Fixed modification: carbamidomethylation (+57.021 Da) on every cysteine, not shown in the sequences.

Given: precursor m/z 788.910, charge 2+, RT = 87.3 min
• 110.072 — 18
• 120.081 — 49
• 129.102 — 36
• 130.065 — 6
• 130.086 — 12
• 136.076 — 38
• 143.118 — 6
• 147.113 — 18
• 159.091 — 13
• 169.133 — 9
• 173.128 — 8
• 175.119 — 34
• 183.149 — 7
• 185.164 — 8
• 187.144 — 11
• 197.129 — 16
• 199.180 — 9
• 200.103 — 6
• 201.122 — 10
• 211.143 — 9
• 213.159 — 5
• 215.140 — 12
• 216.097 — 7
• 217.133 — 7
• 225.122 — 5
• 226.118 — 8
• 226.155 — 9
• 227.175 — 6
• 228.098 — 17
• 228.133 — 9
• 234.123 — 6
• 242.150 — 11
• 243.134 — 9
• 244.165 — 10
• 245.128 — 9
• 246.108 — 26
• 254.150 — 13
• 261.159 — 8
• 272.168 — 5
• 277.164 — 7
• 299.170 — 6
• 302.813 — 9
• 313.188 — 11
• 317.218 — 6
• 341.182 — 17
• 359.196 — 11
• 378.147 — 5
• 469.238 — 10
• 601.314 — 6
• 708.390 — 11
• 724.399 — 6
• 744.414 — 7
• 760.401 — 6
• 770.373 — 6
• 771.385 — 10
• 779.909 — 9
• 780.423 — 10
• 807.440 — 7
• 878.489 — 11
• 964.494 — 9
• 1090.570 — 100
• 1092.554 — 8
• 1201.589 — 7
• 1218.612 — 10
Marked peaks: 120.08 -> immonium F; 175.12 -> y1; 185.16 -> int(VL-CO); 187.14 -> int(TL-CO); 197.13 -> int(TL-H2O); 213.16 -> int(VL); 215.14 -> int(TL); 226.12 -> int(QP); 228.10 -> b3-H2O; 242.15 -> int(LQ); 246.11 -> b3; 341.18 -> b4-H2O; 359.20 -> b4; 469.24 -> b5-H2O; 601.31 -> y11-NH3^2+; 708.39 -> y6; 770.37 -> b8; 779.91 -> prec-H2O^2+; 807.44 -> y7; 878.49 -> y8; 964.49 -> b10-H2O; 1090.57 -> y10; 1201.59 -> y11-NH3; 1218.61 -> y11
Sequence: SGTLQPDAVLAFMAR, probability 99%
Mods: none
Formula: C69H113N19O21S
Monoisotopic mass: 1575.8079 Da
Matched intensity: 50%
Cleavages seen: 7 of 14
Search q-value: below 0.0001
Source protein: F-box and leucine-rich repeat protein 18 (Fbxl18, E9PYR1)
Residues: 678-692
Organism: Mus musculus
Neutral mass: 1575.805 Da
Residues the ladder does not order: S1-T3, P6-D7, L10-A14

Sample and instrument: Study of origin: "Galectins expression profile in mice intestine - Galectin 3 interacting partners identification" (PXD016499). Biological source: Mus musculus. Protein cleavage by trypsin. Fragmentation | HCD.